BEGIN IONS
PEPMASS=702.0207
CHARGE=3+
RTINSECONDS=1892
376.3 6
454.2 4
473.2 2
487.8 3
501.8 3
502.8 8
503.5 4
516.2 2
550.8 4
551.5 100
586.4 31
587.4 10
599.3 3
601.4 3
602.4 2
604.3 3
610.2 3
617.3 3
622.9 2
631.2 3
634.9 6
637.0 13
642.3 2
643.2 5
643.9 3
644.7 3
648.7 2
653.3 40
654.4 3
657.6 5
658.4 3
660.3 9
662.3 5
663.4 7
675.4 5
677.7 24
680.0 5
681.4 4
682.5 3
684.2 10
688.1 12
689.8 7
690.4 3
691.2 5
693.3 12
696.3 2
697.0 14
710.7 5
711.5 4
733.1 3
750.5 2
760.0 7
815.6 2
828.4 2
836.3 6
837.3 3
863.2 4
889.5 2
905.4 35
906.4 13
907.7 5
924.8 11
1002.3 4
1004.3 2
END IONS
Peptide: [TMT6plex]-FSEQDS[Phospho]PPPSHPLK[TMT6plex]
ID confidence: very high, 99%
Alternatives: -
Modifications: a TMT 6/10/11-plex tag on the N-terminus, phosphorylation on S6 and a TMT 6/10/11-plex tag on K14 | Monoisotopic mass: 2103.0444 Da | Bond coverage: 4 of 13 | From protein: Ubiquitin carboxyl-terminal hydrolase 20 (USP20, Q9Y2K6) | Species: Homo sapiens
Annotation: {"551.5": "y(8)^2", "905.4": "b(6)-98", "586.4": "y(3)", "906.4": "b(6)-98 isotope", "693.3": "a(4)", "587.4": "y(3) isotope", "836.3": "b(5)", "376.3": "y(1)", "837.3": "b(5) isotope"}

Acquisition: Biological source: Homo sapiens. The sample: strain: HEK293T; material: cells; extract: phosphopeptide enrichment (Fe-NTA); fraction: 6. The proteins had been digested by trypsin. Spectra from Orbitrap Fusion Lumos, fragmentation method CID. Fragment m/z values are accurate only to about 0.5.